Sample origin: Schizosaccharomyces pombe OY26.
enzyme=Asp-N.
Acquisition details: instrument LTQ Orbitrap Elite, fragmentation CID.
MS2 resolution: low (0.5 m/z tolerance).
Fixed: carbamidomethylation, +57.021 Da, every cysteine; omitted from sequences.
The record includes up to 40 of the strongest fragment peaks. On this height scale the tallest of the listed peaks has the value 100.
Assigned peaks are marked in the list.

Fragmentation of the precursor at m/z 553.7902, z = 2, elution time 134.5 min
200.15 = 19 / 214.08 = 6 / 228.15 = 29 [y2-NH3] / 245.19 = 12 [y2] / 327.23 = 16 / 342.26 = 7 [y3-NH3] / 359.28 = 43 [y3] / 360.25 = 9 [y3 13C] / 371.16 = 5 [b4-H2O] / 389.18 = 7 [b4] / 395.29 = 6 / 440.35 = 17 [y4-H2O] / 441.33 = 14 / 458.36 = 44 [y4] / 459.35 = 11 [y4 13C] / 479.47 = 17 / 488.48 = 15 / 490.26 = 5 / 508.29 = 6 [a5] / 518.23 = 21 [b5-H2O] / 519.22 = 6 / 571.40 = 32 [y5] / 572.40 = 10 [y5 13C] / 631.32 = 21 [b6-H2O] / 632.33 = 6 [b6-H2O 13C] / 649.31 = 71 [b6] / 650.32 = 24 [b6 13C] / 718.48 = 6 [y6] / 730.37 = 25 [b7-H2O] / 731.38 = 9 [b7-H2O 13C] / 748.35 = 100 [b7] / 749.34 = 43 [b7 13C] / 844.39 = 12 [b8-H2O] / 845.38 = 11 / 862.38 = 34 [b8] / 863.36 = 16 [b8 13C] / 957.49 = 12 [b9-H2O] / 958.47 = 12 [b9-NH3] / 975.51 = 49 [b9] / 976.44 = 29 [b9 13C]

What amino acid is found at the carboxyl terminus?
L/I, that is, leucine or isoleucine.

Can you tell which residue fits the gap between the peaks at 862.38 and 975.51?
With a residue mass of 113.08, leucine or isoleucine (L/I) matches the gap of 113.13.

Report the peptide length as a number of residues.
10 amino acid residues.

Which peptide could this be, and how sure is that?
  DGTDFLVNLI - 99%

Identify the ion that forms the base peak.
Assignment for m/z 748.35: b7, i.e. the first 7 residues (DGTDFLV), charge 1+.

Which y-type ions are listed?
y2, y3, y4, y5 and y6.

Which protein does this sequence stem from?
Elongation factor 2 (eft201, O14460), residues 94 to 103.

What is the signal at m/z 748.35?
At m/z 748.35: b7, corresponding to the first 7 residues (DGTDFLV), charge 1+.